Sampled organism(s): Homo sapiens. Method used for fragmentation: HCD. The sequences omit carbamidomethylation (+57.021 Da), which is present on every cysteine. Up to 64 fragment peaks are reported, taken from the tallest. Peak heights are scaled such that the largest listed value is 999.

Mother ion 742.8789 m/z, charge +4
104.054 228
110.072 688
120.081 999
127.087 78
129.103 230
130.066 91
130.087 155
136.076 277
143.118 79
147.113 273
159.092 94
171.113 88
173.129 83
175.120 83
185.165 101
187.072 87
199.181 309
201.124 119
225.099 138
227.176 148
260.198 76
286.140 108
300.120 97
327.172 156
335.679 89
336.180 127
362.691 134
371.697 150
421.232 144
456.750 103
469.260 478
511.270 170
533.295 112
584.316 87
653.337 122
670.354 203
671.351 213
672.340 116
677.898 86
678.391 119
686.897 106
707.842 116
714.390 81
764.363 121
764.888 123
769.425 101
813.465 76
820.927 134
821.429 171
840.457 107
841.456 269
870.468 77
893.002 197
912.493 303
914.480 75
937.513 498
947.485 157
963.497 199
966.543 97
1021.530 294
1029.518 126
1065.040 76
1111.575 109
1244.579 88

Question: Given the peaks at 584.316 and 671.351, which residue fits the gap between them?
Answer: It works out to 87.035, which fits serine (S) (residue mass 87.032).

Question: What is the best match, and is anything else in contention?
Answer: RVDVNSAVAMGEVILAVCHPDCITTIK 0.99

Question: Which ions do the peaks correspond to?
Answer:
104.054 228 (immonium M)
110.072 688 (immonium H)
120.081 999 (unknown)
127.087 78 (unknown)
129.103 230 (y1-H2O)
130.066 91 (unknown)
130.087 155 (y1-NH3)
136.076 277 (unknown)
143.118 79 (unknown)
147.113 273 (y1)
159.092 94 (unknown)
171.113 88 (unknown)
173.129 83 (unknown)
175.120 83 (unknown)
185.165 101 (unknown)
187.072 87 (unknown)
199.181 309 (unknown)
201.124 119 (unknown)
225.099 138 (unknown)
227.176 148 (unknown)
260.198 76 (y2)
286.140 108 (GEV internal)
300.120 97 (unknown)
327.172 156 (b6-H2O^2+)
335.679 89 (unknown)
336.180 127 (b6^2+)
362.691 134 (b7-H2O^2+)
371.697 150 (b7^2+)
421.232 144 (b8^2+)
456.750 103 (b9^2+)
469.260 478 (unknown)
511.270 170 (unknown)
533.295 112 (unknown)
584.316 87 (b5)
653.337 122 (b6-H2O)
670.354 203 (unknown)
671.351 213 (b6)
672.340 116 (unknown)
677.898 86 (unknown)
678.391 119 (unknown)
686.897 106 (unknown)
707.842 116 (y12^2+)
714.390 81 (unknown)
764.363 121 (unknown)
764.888 123 (unknown)
769.425 101 (unknown)
813.465 76 (a8)
820.927 134 (y14^2+)
821.429 171 (y14^2+ isotope)
840.457 107 (unknown)
841.456 269 (b8)
870.468 77 (y15^2+)
893.002 197 (unknown)
912.493 303 (b9)
914.480 75 (unknown)
937.513 498 (unknown)
947.485 157 (y8)
963.497 199 (y17^2+)
966.543 97 (unknown)
1021.530 294 (unknown)
1029.518 126 (unknown)
1065.040 76 (unknown)
1111.575 109 (unknown)
1244.579 88 (y10)